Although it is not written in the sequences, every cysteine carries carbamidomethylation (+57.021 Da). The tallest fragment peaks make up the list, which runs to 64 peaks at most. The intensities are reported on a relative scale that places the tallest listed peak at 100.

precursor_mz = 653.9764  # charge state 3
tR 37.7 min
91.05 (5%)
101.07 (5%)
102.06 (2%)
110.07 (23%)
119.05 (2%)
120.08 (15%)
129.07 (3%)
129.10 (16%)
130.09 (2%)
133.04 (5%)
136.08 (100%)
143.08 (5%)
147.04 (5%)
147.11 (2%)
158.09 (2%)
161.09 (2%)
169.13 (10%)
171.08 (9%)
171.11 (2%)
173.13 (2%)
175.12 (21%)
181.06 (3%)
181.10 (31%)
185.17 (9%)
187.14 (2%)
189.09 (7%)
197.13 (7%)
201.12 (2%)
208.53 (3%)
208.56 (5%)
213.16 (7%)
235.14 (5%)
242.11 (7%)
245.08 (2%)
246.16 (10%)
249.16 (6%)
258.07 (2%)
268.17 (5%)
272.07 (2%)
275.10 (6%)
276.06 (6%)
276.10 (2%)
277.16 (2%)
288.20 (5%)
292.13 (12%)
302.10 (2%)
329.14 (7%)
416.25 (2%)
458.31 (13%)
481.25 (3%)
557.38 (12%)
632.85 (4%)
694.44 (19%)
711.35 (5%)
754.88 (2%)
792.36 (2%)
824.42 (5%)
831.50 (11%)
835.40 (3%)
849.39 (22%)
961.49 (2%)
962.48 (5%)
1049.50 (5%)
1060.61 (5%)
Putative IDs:
* YQCDEGFTQHHVAVIR, probability 0.99
Molecular formula: C85H126N26O26S; Calculated monoisotopic mass: 1958.9057 Da; Precursor error: +0.8 ppm; Intensity explained: 57%; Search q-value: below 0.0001; Source protein: Neurocan (NCAN, A0ABI8A9A3)
Fragment assignments:
* 136.08 = Y immonium
* 110.07 = H immonium
* 175.12 = y1
* 694.44 = y6
* 120.08 = F immonium
* 458.31 = y4
* 557.38 = y5
* 292.13 = b2
* 831.50 = y7
* 185.17 = internal-VI-CO
* 213.16 = internal-VI
* 276.06 = internal-CD
* 275.10 = b2-NH3
* 101.07 = Q immonium
* 133.04 = C(cam) immonium
* 288.20 = y2
* 1060.61 = y9
* 632.85 = y11^2
* 416.25 = y7^2
* 754.88 = y13^2
* 158.09 = y1-NH3
* 302.10 = internal-DEG
* 245.08 = internal-DE
* 171.11 = internal-VA
* 102.06 = E immonium
Probably co-isolated: TSASIGSLCADAR (2+), giving b2 189.09, y2 246.16, y7 792.36, y8 849.39, y9 962.48, y10 1049.50

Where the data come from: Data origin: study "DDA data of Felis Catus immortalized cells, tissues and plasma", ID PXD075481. The analysed material came from Felis catus. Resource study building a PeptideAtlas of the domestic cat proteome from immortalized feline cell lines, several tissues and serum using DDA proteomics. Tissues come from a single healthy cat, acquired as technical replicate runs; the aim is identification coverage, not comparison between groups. Digestion: trypsin. Note that the data were acquired on Q Exactive HF with HCD fragmentation.